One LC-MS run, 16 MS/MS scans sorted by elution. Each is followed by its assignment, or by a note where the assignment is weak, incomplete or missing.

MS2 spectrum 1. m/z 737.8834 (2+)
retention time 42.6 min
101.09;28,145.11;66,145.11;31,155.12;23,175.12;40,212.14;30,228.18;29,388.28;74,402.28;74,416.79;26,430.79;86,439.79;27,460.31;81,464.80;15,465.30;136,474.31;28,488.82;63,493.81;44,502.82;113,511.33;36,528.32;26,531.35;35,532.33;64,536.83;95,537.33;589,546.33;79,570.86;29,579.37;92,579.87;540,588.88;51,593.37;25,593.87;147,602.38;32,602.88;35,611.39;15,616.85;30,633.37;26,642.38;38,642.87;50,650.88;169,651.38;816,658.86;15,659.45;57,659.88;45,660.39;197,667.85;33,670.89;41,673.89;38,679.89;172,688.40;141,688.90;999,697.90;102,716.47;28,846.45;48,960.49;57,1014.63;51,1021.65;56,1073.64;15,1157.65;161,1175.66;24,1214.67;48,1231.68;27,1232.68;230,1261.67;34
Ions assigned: [(145.11, "intact tag"), (465.30, "b5-H2O(2+)"), (474.31, "b5(2+)"), (493.81, "b6-H2O(2+)"), (502.82, "b6(2+)"), (531.35, "b2"), (537.33, "b7-H3PO4(2+)"), (593.87, "b8-H3PO4(2+)"), (651.38, "b9-H3PO4(2+)"), (688.90, "precursor-H3PO4(2+)"), (846.45, "y8-H3PO4"), (960.49, "y9-H3PO4"), (1073.64, "b7-H3PO4")]
Match: (+144.10)-K(+144.10)NK(+144.10)GSGS(+79.97)LDG (prob. 85%) / (+144.10)-K(+144.10)NK(+144.10)GS(+79.97)GSLDG (prob. 15%)
These differ only in where the modification sits.
Chemical formula: C50[13C]9H104N16[15N]3O22P; Theoretical neutral mass: 1473.7554 Da; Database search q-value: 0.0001; From protein: NF-kappa-B inhibitor-interacting Ras-like protein 2 (Nkiras2, Q9CR56); Residues the ladder does not order: K1-N2, K3-S5, S7-G10

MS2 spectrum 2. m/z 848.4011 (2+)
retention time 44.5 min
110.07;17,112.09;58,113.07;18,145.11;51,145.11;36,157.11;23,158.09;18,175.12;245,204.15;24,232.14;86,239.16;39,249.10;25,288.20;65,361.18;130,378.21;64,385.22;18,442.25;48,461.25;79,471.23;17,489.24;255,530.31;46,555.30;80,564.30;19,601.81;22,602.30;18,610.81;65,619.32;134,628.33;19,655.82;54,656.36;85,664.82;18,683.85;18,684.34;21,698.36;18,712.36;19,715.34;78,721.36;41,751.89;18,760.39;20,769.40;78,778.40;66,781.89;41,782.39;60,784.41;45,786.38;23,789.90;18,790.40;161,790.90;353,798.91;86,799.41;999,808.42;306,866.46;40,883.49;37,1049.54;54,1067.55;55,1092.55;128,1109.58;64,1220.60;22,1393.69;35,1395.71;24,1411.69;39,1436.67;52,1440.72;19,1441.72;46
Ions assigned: [(112.09, "immonium R-NH3"), (145.11, "intact tag"), (157.11, "y1-H2O"), (158.09, "y1-NH3"), (175.12, "y1"), (204.15, "a1"), (232.14, "b1"), (288.20, "y2"), (361.18, "b2"), (385.22, "y3-NH3"), (442.25, "y8-H3PO4(2+)"), (461.25, "a3"), (471.23, "b3-H2O"), (489.24, "b3"), (530.31, "y4"), (555.30, "y10-H3PO4(2+)"), (619.32, "y11-H3PO4(2+)"), (655.82, "b11-H3PO4(2+)"), (683.85, "y12-H3PO4(2+)"), (712.36, "b12-H3PO4(2+)"), (715.34, "b5"), (786.38, "b6"), (799.41, "precursor-H3PO4(2+)"), (883.49, "y8-H3PO4"), (1109.58, "y10-H3PO4")]
Match: (+144.10)-SEQPEARGS(+79.97)QNLR (prob. 99%)
Chemical formula: C62[13C]3H111N23[15N]O27P; Theoretical neutral mass: 1694.7859 Da; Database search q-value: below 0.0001; From protein: Signal-induced proliferation-associated 1-like protein 3 (Sipa1l3, G3X9J0); Residues the ladder does not order: P4-E5, R7-S9, Q10-N11

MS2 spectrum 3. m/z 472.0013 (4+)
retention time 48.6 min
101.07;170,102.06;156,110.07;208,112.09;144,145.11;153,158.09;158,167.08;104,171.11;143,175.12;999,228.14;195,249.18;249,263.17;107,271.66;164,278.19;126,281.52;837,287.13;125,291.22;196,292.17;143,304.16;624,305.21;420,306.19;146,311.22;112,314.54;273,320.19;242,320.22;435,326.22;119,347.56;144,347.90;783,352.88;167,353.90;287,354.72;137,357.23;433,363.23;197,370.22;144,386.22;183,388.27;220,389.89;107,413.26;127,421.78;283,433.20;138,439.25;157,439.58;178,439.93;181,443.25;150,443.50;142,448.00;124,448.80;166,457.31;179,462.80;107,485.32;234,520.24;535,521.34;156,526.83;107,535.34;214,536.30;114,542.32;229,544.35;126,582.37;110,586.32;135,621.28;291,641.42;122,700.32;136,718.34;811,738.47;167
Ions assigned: [(101.07, "immonium Q"), (102.06, "immonium E"), (112.09, "immonium R-NH3"), (145.11, "intact tag"), (158.09, "y1-NH3"), (175.12, "y1"), (287.13, "y2-NH3"), (304.16, "y2"), (389.89, "b7(3+)"), (421.78, "b5-H3PO4(2+)"), (433.20, "y3"), (520.24, "y4"), (535.34, "b7-H3PO4(2+)"), (621.28, "y5"), (700.32, "y6-H2O"), (718.34, "y6")]
Match: (+144.10)-ISRK(+144.10)S(+79.97)VQPTSEER (prob. 60%) / (+144.10)-IS(+79.97)RK(+144.10)SVQPTSEER (prob. 40%)
These differ only in where the modification sits.
From protein: Septin-9 (Septin9, Q80UG5)

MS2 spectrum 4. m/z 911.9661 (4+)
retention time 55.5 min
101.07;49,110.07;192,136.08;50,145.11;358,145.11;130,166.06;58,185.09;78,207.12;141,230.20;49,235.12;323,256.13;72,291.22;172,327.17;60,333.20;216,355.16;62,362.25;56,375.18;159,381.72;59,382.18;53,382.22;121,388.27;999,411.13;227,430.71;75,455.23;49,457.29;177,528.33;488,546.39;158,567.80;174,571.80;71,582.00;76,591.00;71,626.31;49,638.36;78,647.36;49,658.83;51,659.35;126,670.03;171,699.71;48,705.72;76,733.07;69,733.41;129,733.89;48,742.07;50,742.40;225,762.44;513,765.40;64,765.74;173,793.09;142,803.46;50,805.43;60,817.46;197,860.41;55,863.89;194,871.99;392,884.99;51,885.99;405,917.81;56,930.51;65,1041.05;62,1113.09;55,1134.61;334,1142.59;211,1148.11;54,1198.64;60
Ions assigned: [(101.07, "immonium Q"), (110.07, "immonium H"), (145.11, "intact tag"), (185.09, "int. PS"), (207.12, "int. HP-CO"), (230.20, "a1"), (235.12, "int. HP"), (256.13, "int. PAS"), (291.22, "y1"), (327.17, "int. PASA"), (333.20, "y5-H3PO4(2+)"), (381.72, "y6-H3PO4(2+)"), (382.18, "y5(2+)"), (388.27, "y2"), (430.71, "y6(2+)"), (455.23, "int. PASAQ"), (457.29, "y3-H3PO4"), (528.33, "y4-H3PO4"), (567.80, "y10-H3PO4(2+)"), (591.00, "b12(3+)"), (626.31, "y4"), (659.35, "b5"), (699.71, "b16(3+)"), (742.40, "b17(3+)"), (762.44, "y6-H3PO4"), (817.46, "b11(2+)"), (860.41, "y6"), (885.99, "b12(2+)"), (1113.09, "b17(2+)"), (1134.61, "y10-H3PO4"), (1148.11, "b18-NH3(2+)"), (1198.64, "b19-NH3(2+)")]
Match: (+144.10)-LQSGETAK(+144.10)EEK(+144.10)HPASAQSTPSSTPHAS(+79.97)PK(+144.10) (prob. 90%)
Chemical formula: C141[13C]12H251N42[15N]4O54P; Theoretical neutral mass: 3643.8330 Da; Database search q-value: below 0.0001; Residues the ladder does not order: L1-E5, T6-K11, P13-A16, S18-T23, A26-S27

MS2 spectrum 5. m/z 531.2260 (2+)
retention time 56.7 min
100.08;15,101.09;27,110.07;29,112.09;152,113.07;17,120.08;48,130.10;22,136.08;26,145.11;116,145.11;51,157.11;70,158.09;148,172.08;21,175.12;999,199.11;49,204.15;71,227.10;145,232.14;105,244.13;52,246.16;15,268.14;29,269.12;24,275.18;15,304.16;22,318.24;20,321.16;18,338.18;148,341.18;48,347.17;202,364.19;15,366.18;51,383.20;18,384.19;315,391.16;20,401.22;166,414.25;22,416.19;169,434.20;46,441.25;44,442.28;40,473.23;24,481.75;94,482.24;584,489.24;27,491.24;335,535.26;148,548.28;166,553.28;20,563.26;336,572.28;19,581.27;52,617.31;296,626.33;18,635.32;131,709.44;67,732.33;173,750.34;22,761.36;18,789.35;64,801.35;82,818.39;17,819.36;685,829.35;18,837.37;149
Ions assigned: [(112.09, "immonium R-NH3"), (120.08, "immonium F"), (145.11, "intact tag"), (157.11, "y1-H2O"), (158.09, "y1-NH3"), (175.12, "y1"), (199.11, "int. PE-CO"), (204.15, "a1"), (227.10, "int. PE"), (232.14, "b1"), (304.16, "y2"), (347.17, "b2"), (383.20, "y3-H2O"), (384.19, "y3-NH3"), (401.22, "y3"), (416.19, "b3-H3PO4"), (482.24, "precursor-H3PO4(2+)"), (548.28, "y4"), (563.26, "b4-H3PO4"), (617.31, "y5-H3PO4"), (732.33, "y6-H3PO4"), (789.35, "b6-H3PO4")]
Match: (+144.10)-SDS(+79.97)FPER (prob. 99%)
Chemical formula: C39[13C]3H65N11[15N]O18P; Theoretical neutral mass: 1060.4348 Da; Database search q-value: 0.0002; From protein: Negative elongation factor E (Nelfe, P19426); Residues the ladder does not order: none

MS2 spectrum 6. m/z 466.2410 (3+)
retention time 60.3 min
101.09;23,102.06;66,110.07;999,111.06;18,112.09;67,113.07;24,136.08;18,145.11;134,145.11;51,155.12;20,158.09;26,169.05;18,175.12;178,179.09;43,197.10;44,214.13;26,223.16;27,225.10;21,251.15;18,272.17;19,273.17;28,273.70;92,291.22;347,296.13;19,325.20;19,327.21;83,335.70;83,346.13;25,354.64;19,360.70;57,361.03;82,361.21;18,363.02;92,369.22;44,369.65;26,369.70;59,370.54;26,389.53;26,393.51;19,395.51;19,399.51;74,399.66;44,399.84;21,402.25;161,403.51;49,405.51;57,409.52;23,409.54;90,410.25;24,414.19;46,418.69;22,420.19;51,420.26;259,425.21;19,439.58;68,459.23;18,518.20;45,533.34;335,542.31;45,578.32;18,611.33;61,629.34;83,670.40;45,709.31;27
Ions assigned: [(102.06, "immonium E"), (110.07, "immonium H"), (145.11, "intact tag"), (197.10, "int. SH-CO"), (223.16, "int. HL-CO"), (225.10, "int. SH"), (251.15, "int. HL"), (291.22, "y1"), (327.21, "b2-H3PO4"), (335.70, "y4(2+)"), (402.25, "y2-H2O"), (420.26, "y2"), (533.34, "y3"), (542.31, "b4-H3PO4"), (629.34, "b5-H3PO4"), (670.40, "y4"), (709.31, "b5-H2O")]
Match: (+144.10)-S(+79.97)LTNSHLEK(+144.10) (prob. 85%) / (+144.10)-SLT(+79.97)NSHLEK(+144.10) (prob. 10%)
These differ only in where the modification sits.
Chemical formula: C51[13C]6H98N15[15N]2O21P; Theoretical neutral mass: 1395.7003 Da; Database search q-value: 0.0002; From protein: Sodium-coupled neutral amino acid symporter 1 (Slc38a1, Q8K2P7); Residues the ladder does not order: S1-S5

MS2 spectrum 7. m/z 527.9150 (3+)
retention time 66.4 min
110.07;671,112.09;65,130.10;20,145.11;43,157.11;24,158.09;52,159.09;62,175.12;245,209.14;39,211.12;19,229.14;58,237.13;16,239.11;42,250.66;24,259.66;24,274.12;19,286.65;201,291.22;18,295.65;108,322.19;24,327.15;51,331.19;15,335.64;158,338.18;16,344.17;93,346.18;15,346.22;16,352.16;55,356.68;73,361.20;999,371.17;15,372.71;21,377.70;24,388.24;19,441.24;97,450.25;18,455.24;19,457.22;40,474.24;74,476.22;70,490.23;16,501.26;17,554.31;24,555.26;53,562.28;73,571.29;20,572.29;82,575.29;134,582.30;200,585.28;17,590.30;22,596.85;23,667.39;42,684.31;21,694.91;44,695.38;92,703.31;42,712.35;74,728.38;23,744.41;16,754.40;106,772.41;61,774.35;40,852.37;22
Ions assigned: [(110.07, "immonium H"), (112.09, "immonium R-NH3"), (145.11, "intact tag"), (157.11, "y1-H2O"), (158.09, "y1-NH3"), (159.09, "immonium W"), (175.12, "y1"), (209.14, "int. HV-CO"), (211.12, "int. TH-CO"), (229.14, "b3-H3PO4(2+)"), (237.13, "int. HV"), (239.11, "int. TH"), (286.65, "b4-H3PO4(2+)"), (335.64, "b4(2+)"), (338.18, "int. VTH"), (344.17, "y2-NH3"), (352.16, "int. HVD"), (356.68, "y5(2+)"), (361.20, "y2"), (388.24, "b2"), (455.24, "b7-H3PO4(2+)"), (476.22, "y3"), (562.28, "b9-H3PO4(2+)"), (572.29, "b4-H3PO4"), (575.29, "y4"), (712.35, "y5"), (772.41, "b6-H3PO4"), (852.37, "b6-H2O")]
Match: (+144.10)-SRS(+79.97)DVTHVDWR (prob. 95%) / (+144.10)-S(+79.97)RSDVTHVDWR (prob. 5%)
These differ only in where the modification sits.
Chemical formula: C61[13C]3H101N21[15N]O23P; Theoretical neutral mass: 1580.7219 Da; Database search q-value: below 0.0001; From protein: Pleckstrin homology domain-containing family M member 3 (Plekhm3, Q8BM47); Residues the ladder does not order: S1-R2, S3-D4, V5-T6

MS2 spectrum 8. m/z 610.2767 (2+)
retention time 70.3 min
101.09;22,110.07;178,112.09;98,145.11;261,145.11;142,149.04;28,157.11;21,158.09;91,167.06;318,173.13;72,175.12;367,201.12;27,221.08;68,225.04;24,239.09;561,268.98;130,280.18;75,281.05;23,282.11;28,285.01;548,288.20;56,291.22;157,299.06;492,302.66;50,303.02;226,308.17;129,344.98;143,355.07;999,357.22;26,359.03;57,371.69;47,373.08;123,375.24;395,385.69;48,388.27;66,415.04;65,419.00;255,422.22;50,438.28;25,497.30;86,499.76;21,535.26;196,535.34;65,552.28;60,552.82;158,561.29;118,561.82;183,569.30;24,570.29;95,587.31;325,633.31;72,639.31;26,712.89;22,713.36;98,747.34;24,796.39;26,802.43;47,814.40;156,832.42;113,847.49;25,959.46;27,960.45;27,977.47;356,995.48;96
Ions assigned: [(112.09, "immonium R-NH3"), (145.11, "intact tag"), (157.11, "y1-H2O"), (158.09, "y1-NH3"), (175.12, "y1"), (280.18, "a1"), (288.20, "y2"), (308.17, "b1"), (357.22, "y3-H2O"), (375.24, "y3"), (535.26, "b4-H3PO4"), (561.29, "precursor-H3PO4(2+)"), (569.30, "y5-H2O"), (570.29, "y5-NH3"), (587.31, "y5"), (713.36, "y7-H3PO4"), (747.34, "b6-H3PO4"), (814.40, "y8-H3PO4")]
Match: (+144.10)-YTGS(+79.97)PDSLR (prob. 98%)
Chemical formula: C46[13C]3H79N13[15N]O20P; Theoretical neutral mass: 1218.5404 Da; Residues the ladder does not order: T2-S4, P5-D6

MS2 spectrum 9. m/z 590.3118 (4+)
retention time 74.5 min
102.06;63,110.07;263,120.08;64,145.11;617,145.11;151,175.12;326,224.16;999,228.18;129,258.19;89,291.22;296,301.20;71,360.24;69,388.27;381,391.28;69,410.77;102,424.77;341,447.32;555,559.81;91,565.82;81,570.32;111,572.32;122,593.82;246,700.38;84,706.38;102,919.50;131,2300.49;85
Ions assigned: [(102.06, "immonium E"), (120.08, "immonium F"), (145.11, "intact tag"), (175.12, "y1"), (224.16, "y2(2+)"), (258.19, "b1"), (424.77, "b5(2+)"), (447.32, "y2"), (565.82, "precursor-H3PO4(4+)"), (572.32, "b8-H3PO4(2+)"), (593.82, "y10-H3PO4(2+)"), (919.50, "y7")]
Match: (+144.10)-IFGNK(+144.10)PES(+79.97)PTSAAQDK(+144.10)R (prob. 85%) / something unlisted (prob. 15%)
Chemical formula: C91[13C]9H165N27[15N]3O33P; Theoretical neutral mass: 2357.2106 Da; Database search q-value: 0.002; From protein: Nephrocystin-4 (Nphp4, P59240); Residues the ladder does not order: F2-K5, P6-T10, S11-D15

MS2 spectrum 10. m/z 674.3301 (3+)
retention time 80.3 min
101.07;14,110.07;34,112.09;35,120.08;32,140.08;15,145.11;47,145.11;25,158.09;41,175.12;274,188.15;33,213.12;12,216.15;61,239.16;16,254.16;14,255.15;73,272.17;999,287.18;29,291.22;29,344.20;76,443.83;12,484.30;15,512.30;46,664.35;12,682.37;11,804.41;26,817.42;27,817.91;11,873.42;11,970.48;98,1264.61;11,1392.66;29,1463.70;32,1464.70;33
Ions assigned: [(101.07, "immonium Q"), (112.09, "immonium R-NH3"), (120.08, "immonium F"), (145.11, "intact tag"), (158.09, "y1-NH3"), (175.12, "y1"), (188.15, "a1"), (216.15, "b1"), (254.16, "y2-H2O"), (255.15, "y2-NH3"), (272.17, "y2"), (287.18, "b2"), (344.20, "b3"), (484.30, "a5"), (512.30, "b5"), (682.37, "b7-H2O"), (873.42, "y8-H3PO4")]
Match: (+144.10)-AAGPATSPPRAQAFS(+79.97)DPR (prob. 55%) / (+144.10)-AAGPATS(+79.97)PPRAQAFSDPR (prob. 30%) / (+144.10)-AAGPAT(+79.97)SPPRAQAFSDPR (prob. 5%)
These differ only in where the modification sits.
From protein: Phosphatidylinositol 4,5-bisphosphate 5-phosphatase A (Inpp5j, P59644)

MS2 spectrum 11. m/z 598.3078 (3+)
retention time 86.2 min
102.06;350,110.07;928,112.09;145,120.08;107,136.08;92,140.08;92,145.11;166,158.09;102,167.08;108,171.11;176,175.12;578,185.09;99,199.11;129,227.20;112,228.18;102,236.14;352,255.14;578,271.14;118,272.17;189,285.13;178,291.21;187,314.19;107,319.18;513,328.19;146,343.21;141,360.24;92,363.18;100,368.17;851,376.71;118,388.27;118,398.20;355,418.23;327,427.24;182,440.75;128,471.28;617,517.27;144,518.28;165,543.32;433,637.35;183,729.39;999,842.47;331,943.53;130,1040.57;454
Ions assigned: [(102.06, "immonium E"), (112.09, "immonium R-NH3"), (145.11, "intact tag"), (158.09, "y1-NH3"), (167.08, "int. PS-H2O"), (171.11, "int. LG"), (175.12, "y1"), (185.09, "int. PS"), (199.11, "int. PT"), (236.14, "b3-H3PO4(2+)"), (255.14, "y2-NH3"), (272.17, "y2"), (285.13, "b3(2+)"), (328.19, "b5-H3PO4(2+)"), (343.21, "y3"), (368.17, "b5-H2O(2+)"), (376.71, "b6-H3PO4(2+)"), (427.24, "b7-H3PO4(2+)"), (471.28, "b3-H3PO4"), (543.32, "y5"), (729.39, "y7"), (842.47, "y8"), (943.53, "y9"), (1040.57, "y10")]
Match: (+144.10)-TRS(+79.97)PSPTLGESLAPR (prob. 90%) / (+144.10)-T(+79.97)RSPSPTLGESLAPR (prob. 5%)
These differ only in where the modification sits.
Chemical formula: C70[13C]3H126N22[15N]O27P; Theoretical neutral mass: 1791.9002 Da; From protein: Pleckstrin homology-like domain family B member 1 (Phldb1, Q6PDH0); Residues the ladder does not order: T1-S3, P4-S5, G9-E10, S11-L12

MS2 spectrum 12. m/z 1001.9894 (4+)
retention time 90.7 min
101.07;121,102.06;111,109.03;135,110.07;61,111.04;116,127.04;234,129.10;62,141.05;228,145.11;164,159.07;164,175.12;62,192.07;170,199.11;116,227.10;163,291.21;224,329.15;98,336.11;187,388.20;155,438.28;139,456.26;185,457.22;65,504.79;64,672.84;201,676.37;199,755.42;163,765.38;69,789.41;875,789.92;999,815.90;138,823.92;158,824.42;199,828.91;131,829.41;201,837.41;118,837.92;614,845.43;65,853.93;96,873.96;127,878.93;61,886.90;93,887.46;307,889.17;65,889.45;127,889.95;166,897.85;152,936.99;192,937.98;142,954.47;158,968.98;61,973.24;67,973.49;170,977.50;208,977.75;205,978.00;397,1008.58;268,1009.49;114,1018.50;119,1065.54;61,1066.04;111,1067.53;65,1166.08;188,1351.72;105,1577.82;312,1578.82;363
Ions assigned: [(101.07, "immonium Q"), (102.06, "immonium E"), (145.11, "intact tag"), (199.11, "int. EP-CO"), (227.10, "int. EP"), (291.21, "y1"), (329.15, "int. QEA"), (388.20, "b2"), (438.28, "y2"), (457.22, "b3-H3PO4"), (504.79, "y7(2+)"), (672.84, "b9-H3PO4(2+)"), (676.37, "y11(2+)"), (755.42, "y5"), (789.41, "y13(2+)"), (789.92, "y13(2+) isotope"), (837.92, "b12-H3PO4(2+)"), (853.93, "y14(2+)"), (886.90, "b12(2+)"), (887.46, "b13-H3PO4(2+)"), (889.45, "y15(2+)"), (889.95, "y15(2+) isotope"), (936.99, "b14-H3PO4(2+)"), (977.50, "precursor-H3PO4(4+)"), (977.75, "precursor-H3PO4(4+) isotope"), (978.00, "precursor-H3PO4(4+) 2nd isotope"), (1008.58, "y7"), (1009.49, "y17-NH3(2+)"), (1065.54, "b16-H3PO4(2+)"), (1066.04, "b16-H3PO4(2+) isotope"), (1067.53, "y18(2+)"), (1351.72, "y11"), (1577.82, "y13"), (1578.82, "y13 isotope")]
Match: (+144.10)-QDS(+79.97)NRSEK(+144.10)ETTQVVQEAEPESGAQPRPGYFK(+144.10) (prob. 80%) / (+144.10)-QDSNRS(+79.97)EK(+144.10)ETTQVVQEAEPESGAQPRPGYFK(+144.10) (prob. 15%)
These differ only in where the modification sits.
From protein: Protein PRRC2C (Prrc2c, Q3TLH4)

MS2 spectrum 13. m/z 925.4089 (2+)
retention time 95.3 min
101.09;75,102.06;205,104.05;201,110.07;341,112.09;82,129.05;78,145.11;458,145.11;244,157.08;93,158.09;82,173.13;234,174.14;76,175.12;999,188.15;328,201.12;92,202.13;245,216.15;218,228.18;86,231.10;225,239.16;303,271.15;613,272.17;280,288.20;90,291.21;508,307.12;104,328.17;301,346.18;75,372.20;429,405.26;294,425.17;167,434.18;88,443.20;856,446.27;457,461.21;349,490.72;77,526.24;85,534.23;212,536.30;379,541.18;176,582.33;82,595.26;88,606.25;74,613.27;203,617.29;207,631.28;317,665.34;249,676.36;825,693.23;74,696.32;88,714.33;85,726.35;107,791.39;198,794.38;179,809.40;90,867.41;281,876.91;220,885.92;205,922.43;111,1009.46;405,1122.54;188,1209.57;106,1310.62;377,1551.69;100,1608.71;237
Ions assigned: [(102.06, "immonium E"), (104.05, "immonium M"), (145.11, "intact tag"), (188.15, "a1"), (216.15, "b1"), (291.21, "y1"), (372.20, "b3-H3PO4"), (405.26, "y2"), (536.30, "y3"), (665.34, "y4"), (714.33, "b9-H3PO4"), (794.38, "y5"), (1209.57, "y10")]
Match: (+144.10)-ASS(+79.97)GGGGGGLMEEMNK(+144.10) (prob. 75%) / (+144.10)-AS(+79.97)SGGGGGGLMEEMNK(+144.10) (prob. 25%)
These differ only in where the modification sits.
From protein: Ena/VASP-like protein (Evl, P70429)

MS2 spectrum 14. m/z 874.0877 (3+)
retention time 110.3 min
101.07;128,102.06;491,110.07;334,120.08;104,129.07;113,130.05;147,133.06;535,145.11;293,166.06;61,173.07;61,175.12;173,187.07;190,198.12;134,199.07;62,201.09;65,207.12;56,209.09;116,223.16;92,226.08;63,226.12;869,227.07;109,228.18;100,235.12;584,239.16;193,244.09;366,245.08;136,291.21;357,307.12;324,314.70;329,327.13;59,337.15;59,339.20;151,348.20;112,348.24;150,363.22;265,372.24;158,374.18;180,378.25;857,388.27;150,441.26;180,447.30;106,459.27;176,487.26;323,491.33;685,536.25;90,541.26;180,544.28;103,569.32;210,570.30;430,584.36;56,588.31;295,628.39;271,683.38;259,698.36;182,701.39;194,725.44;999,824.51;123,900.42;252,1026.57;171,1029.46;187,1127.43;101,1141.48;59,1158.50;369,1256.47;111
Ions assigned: [(101.07, "immonium Q"), (102.06, "immonium E"), (110.07, "immonium H"), (145.11, "intact tag"), (198.12, "int. PQ-CO"), (207.12, "int. PH-CO"), (226.12, "int. PQ"), (227.07, "int. DE-H2O"), (235.12, "int. PH"), (245.08, "int. DE"), (291.21, "y1"), (314.70, "y4(2+)"), (339.20, "int. PQI"), (348.20, "int. PHI"), (363.22, "y5(2+)"), (372.24, "b2"), (378.25, "y2"), (441.26, "b3-H3PO4"), (491.33, "y3"), (541.26, "int. PQISD"), (569.32, "b4-H3PO4"), (628.39, "y4"), (698.36, "b5-H3PO4"), (725.44, "y5"), (824.51, "y6"), (900.42, "b7-H3PO4"), (1026.57, "y8"), (1029.46, "b8-H3PO4"), (1127.43, "b8"), (1158.50, "b9-H3PO4"), (1256.47, "b9")]
Match: (+144.10)-LNS(+79.97)QESDEEPQISDVPHISK(+144.10) (prob. 65%) / (+144.10)-LNSQES(+79.97)DEEPQISDVPHISK(+144.10) (prob. 35%)
These differ only in where the modification sits.
From protein: Microtubule-actin cross-linking factor 1, isoforms 1/2/3/4 (Macf1, Q9QXZ0)

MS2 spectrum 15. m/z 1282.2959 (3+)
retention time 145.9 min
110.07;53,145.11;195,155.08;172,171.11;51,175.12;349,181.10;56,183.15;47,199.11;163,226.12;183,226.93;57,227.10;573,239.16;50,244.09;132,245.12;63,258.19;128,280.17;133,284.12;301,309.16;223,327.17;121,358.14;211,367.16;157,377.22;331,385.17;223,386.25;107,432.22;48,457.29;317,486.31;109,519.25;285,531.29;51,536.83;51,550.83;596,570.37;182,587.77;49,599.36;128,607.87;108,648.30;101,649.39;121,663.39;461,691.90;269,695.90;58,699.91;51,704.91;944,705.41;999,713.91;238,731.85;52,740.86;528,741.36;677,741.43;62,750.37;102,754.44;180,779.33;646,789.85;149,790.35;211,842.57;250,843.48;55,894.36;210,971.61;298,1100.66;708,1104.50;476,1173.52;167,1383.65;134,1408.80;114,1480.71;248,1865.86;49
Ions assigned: [(145.11, "intact tag"), (155.08, "int. PG"), (171.11, "int. TP-CO"), (175.12, "y1"), (181.10, "int. TP-H2O"), (199.11, "int. TP"), (226.12, "int. PQ"), (227.10, "int. EP"), (258.19, "b1"), (284.12, "int. PGE"), (309.16, "int. PQT-H2O"), (327.17, "int. PQT"), (358.14, "int. PEM"), (385.17, "int. PGET"), (386.25, "b2"), (432.22, "y3"), (457.29, "b3"), (486.31, "b6(2+)"), (519.25, "y4"), (531.29, "int. K(+144.10)EE"), (550.83, "b7(2+)"), (570.37, "b4"), (599.36, "b8(2+)"), (648.30, "y5"), (663.39, "b9(2+)"), (704.91, "b10-H2O(2+)"), (705.41, "b10-H2O(2+) isotope"), (713.91, "b10(2+)"), (740.86, "y13-H3PO4(2+)"), (741.36, "y13-H3PO4(2+) isotope"), (754.44, "b11-H2O(2+)"), (779.33, "y6"), (789.85, "y13(2+)"), (790.35, "y13(2+) isotope"), (842.57, "b5"), (894.36, "y7"), (971.61, "b6"), (1100.66, "b7"), (1104.50, "y9"), (1173.52, "y10-H3PO4"), (1383.65, "y12-H3PO4"), (1408.80, "b10-H2O"), (1480.71, "y13-H3PO4")]
Match: (+144.10)-LQALK(+144.10)EEPQTVPEMPGETPPLS(+79.97)PIDMESQER (prob. 99%)
Chemical formula: C157[13C]6H267N40[15N]2O58PS2; Theoretical neutral mass: 3843.8555 Da; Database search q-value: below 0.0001; From protein: Transcription factor Jun (Jun, P05627); Residues the ladder does not order: V11-T18, P19-S22, P23-I24, Q29-E30

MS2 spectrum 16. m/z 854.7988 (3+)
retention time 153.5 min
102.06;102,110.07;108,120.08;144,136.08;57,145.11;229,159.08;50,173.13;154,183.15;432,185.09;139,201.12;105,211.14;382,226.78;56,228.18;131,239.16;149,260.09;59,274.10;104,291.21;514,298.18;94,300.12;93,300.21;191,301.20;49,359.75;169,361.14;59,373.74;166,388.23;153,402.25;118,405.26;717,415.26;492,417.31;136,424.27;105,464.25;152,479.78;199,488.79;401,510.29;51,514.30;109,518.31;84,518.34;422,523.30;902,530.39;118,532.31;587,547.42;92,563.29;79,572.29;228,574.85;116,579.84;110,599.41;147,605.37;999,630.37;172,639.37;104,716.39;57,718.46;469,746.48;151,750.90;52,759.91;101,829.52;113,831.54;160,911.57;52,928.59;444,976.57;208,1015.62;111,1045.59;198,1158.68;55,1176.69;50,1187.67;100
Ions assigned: [(102.06, "immonium E"), (120.08, "immonium F"), (145.11, "intact tag"), (159.08, "int. TG"), (173.13, "int. SL-CO"), (183.15, "int. PL-CO"), (185.09, "int. SP"), (201.12, "int. SL"), (211.14, "int. PL"), (260.09, "int. GDS"), (274.10, "int. TGD"), (291.21, "y1"), (298.18, "int. SPL"), (300.12, "int. DSP"), (300.21, "b3-H3PO4(2+)"), (361.14, "int. TGDS"), (373.74, "b4-H3PO4(2+)"), (388.23, "y2-NH3"), (405.26, "y2"), (417.31, "b1"), (424.27, "b5-H3PO4(2+)"), (464.25, "b5-H2O(2+)"), (488.79, "b6-H3PO4(2+)"), (518.34, "y3"), (530.39, "b2"), (532.31, "b7-H3PO4(2+)"), (572.29, "b7-H2O(2+)"), (599.41, "b3-H3PO4"), (605.37, "y4"), (639.37, "b9-H3PO4(2+)"), (718.46, "y5"), (746.48, "b4-H3PO4"), (831.54, "y6"), (911.57, "y7-NH3"), (928.59, "y7"), (976.57, "b6-H3PO4"), (1015.62, "y8"), (1176.69, "b8-H3PO4"), (1187.67, "y10")]
Match: (+144.10)-K(+144.10)LS(+79.97)FTESLTGDSPLLSLNK(+144.10) (prob. 99%)
Chemical formula: C103[13C]9H189N25[15N]3O37P; Theoretical neutral mass: 2561.3719 Da; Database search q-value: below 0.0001; From protein: Nuclear factor NF-kappa-B p105 subunit (Nfkb1, P25799); Residues the ladder does not order: S3-T9, G10-D11

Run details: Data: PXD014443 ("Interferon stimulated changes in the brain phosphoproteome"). Organism: Mus musculus. The study asks how type I interferon (IFN-α) changes protein phosphorylation in the brain. Primary mouse microglia and astrocytes were treated with IFN-α for 0, 5, 15 and 30 min, and cerebella of transgenic GIFN39 mice with brain-targeted IFN-α production were compared with wild-type mice. Conditions were multiplexed with isobaric labels, and peptides were split into phospho-enriched and non-phosphorylated populations with HILIC fractionation. Conditions of this sample: material: primary astrocytes; extract: singly phosphorylated peptides; fraction: 2. Proteolysis was carried out with trypsin. MS instrument: Q Exactive.